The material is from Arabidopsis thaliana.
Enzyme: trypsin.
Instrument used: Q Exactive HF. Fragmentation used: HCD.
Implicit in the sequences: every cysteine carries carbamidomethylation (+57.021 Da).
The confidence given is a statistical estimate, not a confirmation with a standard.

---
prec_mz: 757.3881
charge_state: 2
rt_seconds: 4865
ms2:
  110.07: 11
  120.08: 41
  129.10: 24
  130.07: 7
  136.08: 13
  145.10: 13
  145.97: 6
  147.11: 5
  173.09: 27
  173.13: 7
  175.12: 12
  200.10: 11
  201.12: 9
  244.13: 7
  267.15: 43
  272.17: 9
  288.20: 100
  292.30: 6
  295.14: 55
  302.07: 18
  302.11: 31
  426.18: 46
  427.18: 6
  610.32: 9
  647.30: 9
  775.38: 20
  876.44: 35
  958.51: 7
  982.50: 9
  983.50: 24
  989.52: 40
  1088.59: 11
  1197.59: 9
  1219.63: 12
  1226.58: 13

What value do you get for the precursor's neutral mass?
1512.762 Da [(m/z − 1.00728) × 2].

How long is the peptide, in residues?
Number of residues: 12.

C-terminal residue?
R (arginine).

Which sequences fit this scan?
FFMVLTKDEDLR
How sure: 99%

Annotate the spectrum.
- 175.12: y1
- 288.20: y2
- 647.30: y5
- 876.44: y7
- 989.52: y8
- 1088.59: y9
- 1219.63: y10
- 610.32: y10^2
- 295.14: b2
- 426.18: b3
- 1226.58: b10
- 267.15: a2
- 244.13: int(KD)
- 120.08: immonium F